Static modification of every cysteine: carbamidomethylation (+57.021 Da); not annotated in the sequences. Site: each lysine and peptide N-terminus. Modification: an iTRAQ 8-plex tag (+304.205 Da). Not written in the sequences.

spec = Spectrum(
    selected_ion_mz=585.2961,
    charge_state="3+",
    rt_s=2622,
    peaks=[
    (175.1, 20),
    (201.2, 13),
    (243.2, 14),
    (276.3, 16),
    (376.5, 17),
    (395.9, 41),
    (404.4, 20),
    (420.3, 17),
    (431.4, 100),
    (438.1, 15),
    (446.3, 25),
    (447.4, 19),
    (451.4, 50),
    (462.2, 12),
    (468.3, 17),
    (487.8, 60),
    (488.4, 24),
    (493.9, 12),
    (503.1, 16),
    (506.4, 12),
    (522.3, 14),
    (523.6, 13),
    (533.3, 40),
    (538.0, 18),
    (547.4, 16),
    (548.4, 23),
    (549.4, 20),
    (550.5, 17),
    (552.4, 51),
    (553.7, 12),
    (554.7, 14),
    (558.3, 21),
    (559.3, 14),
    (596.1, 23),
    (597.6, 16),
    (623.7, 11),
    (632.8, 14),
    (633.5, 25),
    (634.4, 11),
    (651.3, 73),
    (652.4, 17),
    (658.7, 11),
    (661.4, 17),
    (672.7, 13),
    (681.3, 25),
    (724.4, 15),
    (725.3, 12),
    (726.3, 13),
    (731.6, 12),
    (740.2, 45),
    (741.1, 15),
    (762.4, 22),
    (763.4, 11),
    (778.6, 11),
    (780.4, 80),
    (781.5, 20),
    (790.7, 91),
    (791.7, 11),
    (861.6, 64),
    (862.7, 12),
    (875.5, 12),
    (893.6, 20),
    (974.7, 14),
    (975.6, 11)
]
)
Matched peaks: [(175.1, "y1 +R"), (276.3, "y2 +T"), (404.4, "y3 +Q"), (651.3, "y5 +SC"), (780.4, "y6 +E"), (893.6, "y7 +L"), (420.3, "b1 +D"), (533.3, "b2 +I"), (661.4, "b3 +Q"), (395.9, "b4++ +E"), (861.6, "b5 +A"), (431.4, "b5++"), (974.7, "b6 +L"), (487.8, "b6++"), (552.4, "b7++ +E"), (596.1, "b8++ +S"), (740.2, "b10++ +CQ"), (547.4, "y9++ or y4-NH3"), (633.5, "a3 or y5-H2O"), (790.7, "b11++ or b4"), (652.4, "y5 13C"), (781.5, "y6 13C"), (862.7, "b5 13C"), (975.6, "b6 13C")]
Possible identities:
1. DIQEALESCQTR 99%
Molecular formula: C64[13C]7H120N21[15N]O27S | Theoretical neutral mass: 1752.8619 Da | Bonds covered: 11 of 11 | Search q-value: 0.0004 | Source protein: Transmembrane and coiled-coil domain family 3 (Tmcc3, A0ABK0LNJ4) | Protein positions: 419-430 | Neutral mass: 1752.866 Da | Stretches of unproven order: none

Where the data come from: The origin of the sample is Rattus rattus. Proteins were cut into peptides with trypsin. How were the spectra acquired? On LTQ Orbitrap Velos, using CID. Expect fragment mass errors of up to 0.5 m/z.